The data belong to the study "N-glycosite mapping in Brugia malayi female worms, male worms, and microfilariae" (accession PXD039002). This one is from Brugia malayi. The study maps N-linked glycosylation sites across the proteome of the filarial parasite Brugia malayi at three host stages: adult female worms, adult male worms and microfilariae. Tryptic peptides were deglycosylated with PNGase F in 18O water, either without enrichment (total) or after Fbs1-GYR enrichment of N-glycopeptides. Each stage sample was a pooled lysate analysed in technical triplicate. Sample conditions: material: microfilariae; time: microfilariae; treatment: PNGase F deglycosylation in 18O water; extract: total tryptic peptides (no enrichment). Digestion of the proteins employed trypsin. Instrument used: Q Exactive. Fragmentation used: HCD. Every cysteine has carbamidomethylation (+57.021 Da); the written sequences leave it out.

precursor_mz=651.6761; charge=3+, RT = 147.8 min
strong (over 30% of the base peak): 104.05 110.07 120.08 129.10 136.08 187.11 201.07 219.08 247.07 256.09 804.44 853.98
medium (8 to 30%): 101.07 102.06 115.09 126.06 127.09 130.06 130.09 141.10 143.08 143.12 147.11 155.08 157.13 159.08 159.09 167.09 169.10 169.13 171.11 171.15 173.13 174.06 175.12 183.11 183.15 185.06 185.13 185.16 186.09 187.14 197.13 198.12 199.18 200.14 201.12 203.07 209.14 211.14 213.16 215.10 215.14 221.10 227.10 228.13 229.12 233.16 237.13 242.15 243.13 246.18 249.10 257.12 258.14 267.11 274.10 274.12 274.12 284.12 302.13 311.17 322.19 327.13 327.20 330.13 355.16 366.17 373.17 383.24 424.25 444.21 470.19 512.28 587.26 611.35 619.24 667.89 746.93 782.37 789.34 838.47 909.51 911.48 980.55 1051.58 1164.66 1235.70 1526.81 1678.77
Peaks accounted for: 147.11 -> y1 +K, 246.18 -> y2 +V, 383.24 -> y3 +H, 512.28 -> y4 +E, 611.35 -> y5 +V, 838.47 -> y7 +NL, 909.51 -> y8 +A, 980.55 -> y9 +A, 1051.58 -> y10 +A, 1164.66 -> y11 +L, 1235.70 -> y12 +A, 667.89 -> y13(2+) +V, 746.93 -> y15(2+) +SA, 804.44 -> y16(2+) +D, 853.98 -> y17(2+) +V, 911.48 -> y18(2+) +D, 247.07 -> b2 +MD, 619.24 -> b6, 789.34 -> b8 +VA, 129.10 -> y1-18, 130.09 -> y1-17, 219.08 -> a2, 242.15 -> internal AVA, 256.09 -> internal DSA-18, 257.12 -> internal AAN, 258.14 -> internal SAV, 274.10 -> internal DSA, 284.12 -> internal VDS-18, 302.13 -> internal VDS, 327.20 -> internal NLV, 330.13 -> internal DVD, 366.17 -> internal VEH, 373.17 -> internal VDSA, 102.06 -> imm. E, 104.05 -> imm. M, 110.07 -> imm. H
Proposed peptide: MDVDSAVALAAANLVEHVK, probability 0.99
Mods: none
Precursor error: +1.4 ppm
Explained intensity: 46%
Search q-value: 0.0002
From protein: Bm9184, isoform f (Bm9184, A0A1I9G0S9)